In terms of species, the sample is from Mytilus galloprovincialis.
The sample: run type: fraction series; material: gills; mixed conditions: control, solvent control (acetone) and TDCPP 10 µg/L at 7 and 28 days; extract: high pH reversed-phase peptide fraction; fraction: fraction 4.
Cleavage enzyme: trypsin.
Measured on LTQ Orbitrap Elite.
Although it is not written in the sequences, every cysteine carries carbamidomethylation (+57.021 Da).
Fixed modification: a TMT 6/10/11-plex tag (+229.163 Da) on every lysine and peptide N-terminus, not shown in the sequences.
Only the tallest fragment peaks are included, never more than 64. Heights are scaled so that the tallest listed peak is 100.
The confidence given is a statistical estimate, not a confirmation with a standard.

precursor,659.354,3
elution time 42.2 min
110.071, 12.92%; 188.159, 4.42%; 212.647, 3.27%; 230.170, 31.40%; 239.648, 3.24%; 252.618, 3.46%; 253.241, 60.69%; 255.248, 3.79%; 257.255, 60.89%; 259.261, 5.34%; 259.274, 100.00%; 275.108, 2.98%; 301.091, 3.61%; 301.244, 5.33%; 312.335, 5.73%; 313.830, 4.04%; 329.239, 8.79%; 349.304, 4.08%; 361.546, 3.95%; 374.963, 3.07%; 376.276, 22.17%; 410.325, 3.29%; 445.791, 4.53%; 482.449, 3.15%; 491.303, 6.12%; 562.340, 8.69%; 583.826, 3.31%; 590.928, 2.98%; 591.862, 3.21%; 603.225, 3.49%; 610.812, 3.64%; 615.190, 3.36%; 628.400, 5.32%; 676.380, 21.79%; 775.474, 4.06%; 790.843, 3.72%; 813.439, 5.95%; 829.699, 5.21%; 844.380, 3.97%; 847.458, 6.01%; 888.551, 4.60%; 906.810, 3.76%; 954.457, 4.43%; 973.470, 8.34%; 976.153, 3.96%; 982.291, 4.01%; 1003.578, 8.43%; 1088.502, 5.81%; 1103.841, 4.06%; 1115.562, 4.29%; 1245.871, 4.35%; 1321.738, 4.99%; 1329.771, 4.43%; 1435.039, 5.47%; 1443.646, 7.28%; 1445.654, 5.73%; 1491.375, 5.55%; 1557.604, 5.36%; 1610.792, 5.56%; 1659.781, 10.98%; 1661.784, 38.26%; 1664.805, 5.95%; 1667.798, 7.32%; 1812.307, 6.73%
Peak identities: 376.276 is y1 +K, 491.303 is y2 +D, 562.340 is y3 +A, 676.380 is y4 +N, 813.439 is y5 +H, 973.470 is y6 +C, 1088.502 is y7 +D, 329.239 is b1 +V, 888.551 is b4 +SKD, 1003.578 is b5 +D, 301.244 is a1, 110.071 is imm. H, 230.170 is whole tag
Sequence: VSKDDCHNADK
Estimated confidence: 0.99
Calculated mass: 1975.0402 Da
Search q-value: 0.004
Species: Mytilus galloprovincialis
Observed mass: 1975.040 Da
Peptide ends: one end was not made by the enzyme
Order not fixed by the main ion series: S2-D4